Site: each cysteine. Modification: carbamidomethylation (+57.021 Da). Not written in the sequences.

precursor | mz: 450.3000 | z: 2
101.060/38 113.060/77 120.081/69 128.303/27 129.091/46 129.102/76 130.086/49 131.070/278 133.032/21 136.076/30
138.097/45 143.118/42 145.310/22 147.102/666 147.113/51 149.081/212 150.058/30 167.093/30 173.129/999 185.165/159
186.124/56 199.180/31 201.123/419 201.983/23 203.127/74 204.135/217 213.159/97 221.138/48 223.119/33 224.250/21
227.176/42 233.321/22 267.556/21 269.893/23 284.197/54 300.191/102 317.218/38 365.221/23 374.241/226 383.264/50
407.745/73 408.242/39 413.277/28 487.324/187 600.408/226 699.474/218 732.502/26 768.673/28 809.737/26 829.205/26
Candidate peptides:
1. SLVLIGLGK	very strong
Formula: C42H78N10O11 | Theoretical neutral mass: 898.5852 Da | Matched intensity: 61% | Backbone bonds with an ion: 7 of 8 | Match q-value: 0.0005 | Residues whose order the peaks leave open: S1-L2
Peak labels:
173.129 → a2
201.123 → b2
374.241 → y4
600.408 → y6
699.474 → y7
204.135 → y2
487.324 → y5
185.165 → LV-CO internal
300.191 → b3
213.159 → LV internal
129.102 → y1-H2O
186.124 → y2-H2O
284.197 → LIG internal
147.113 → y1
383.264 → VLIG internal
130.086 → y1-NH3
227.176 → LI internal
317.218 → y3
199.180 → LI-CO internal
413.277 → b4

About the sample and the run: For digestion, trypsin was used. The fragmentation method was HCD, and the measurements were made on Q Exactive HF.